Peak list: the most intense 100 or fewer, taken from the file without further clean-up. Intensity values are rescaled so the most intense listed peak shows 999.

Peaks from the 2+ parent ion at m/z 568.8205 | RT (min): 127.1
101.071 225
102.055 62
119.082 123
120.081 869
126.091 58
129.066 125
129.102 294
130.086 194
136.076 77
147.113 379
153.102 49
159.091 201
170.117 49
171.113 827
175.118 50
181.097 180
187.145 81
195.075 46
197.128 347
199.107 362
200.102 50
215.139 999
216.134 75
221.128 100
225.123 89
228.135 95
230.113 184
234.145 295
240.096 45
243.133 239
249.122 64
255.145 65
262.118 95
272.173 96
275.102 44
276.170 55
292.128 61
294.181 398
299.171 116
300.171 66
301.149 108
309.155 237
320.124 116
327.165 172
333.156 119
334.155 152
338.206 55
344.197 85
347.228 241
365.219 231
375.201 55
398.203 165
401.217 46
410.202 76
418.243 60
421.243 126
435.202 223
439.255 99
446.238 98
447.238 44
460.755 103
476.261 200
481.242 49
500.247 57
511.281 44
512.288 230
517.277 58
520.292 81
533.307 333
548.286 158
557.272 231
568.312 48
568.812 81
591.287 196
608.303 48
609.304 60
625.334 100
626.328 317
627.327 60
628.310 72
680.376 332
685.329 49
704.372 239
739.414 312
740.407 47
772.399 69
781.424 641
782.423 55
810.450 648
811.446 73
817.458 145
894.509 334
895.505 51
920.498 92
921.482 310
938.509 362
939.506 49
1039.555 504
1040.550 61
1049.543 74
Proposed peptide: EIITFWLSK (prob. 99%)
Mods: none
Molecular formula: C56H85N11O14
Share of listed intensity explained: 37%
Cleavages seen: 7 of 8
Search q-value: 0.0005
Source protein: Amino acid transporter heavy chain SLC3A1 (Slc3a1, Q91WV7)
Organism: Mus musculus
What each peak is:
a1+ 102.06
imm. F 120.08
y1-H2O+ 129.10
y1-NH3+ 130.09
y1+ 147.11
imm. W 159.09
a2+ 215.14
y2-H2O+ 216.13
b2-H2O+ 225.12
y2+ 234.15
b2+ 243.13
b3-H2O+ 338.21
y3+ 347.23
internal TFW 435.20
b4-H2O+ 439.26
internal FWL 447.24
y4+ 533.31
internal ITFW 548.29
y5+ 680.38
b6-H2O+ 772.40
y6+ 781.42
y6+ iso1 782.42
y7+ 894.51
y7+ iso1 895.51

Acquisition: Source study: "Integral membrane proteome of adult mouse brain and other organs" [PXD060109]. Sample from Mus musculus. Conditions of this sample: genotype: wild type; material: kidney; extract: integral membrane fraction (carbonate-extracted); time: adult. The proteins had been digested by trypsin.